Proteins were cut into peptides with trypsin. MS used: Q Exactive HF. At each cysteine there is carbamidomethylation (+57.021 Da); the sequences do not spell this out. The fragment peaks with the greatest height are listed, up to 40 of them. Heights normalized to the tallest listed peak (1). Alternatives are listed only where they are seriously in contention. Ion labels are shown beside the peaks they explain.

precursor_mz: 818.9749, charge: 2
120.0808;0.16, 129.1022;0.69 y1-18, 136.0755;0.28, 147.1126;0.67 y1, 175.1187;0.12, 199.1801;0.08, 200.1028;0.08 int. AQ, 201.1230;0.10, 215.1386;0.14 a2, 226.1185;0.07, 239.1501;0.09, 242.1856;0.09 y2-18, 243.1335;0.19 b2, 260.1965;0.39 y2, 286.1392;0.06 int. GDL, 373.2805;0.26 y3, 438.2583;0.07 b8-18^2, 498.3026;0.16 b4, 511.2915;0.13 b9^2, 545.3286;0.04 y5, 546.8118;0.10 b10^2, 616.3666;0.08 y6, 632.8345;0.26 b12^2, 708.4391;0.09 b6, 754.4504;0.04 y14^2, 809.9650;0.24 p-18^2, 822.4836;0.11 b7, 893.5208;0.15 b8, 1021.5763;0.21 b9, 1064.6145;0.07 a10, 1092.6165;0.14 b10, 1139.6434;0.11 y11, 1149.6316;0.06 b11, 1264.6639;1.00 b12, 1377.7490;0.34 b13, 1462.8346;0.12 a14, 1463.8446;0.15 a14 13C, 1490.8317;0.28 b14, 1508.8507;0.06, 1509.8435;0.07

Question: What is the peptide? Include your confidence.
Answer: ELVRPINAQAGDLLK
Reliability: confident, 99%

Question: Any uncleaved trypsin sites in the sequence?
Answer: None present.

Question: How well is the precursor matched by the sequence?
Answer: Calculated m/z 818.9727 implies an error of +2.7 ppm.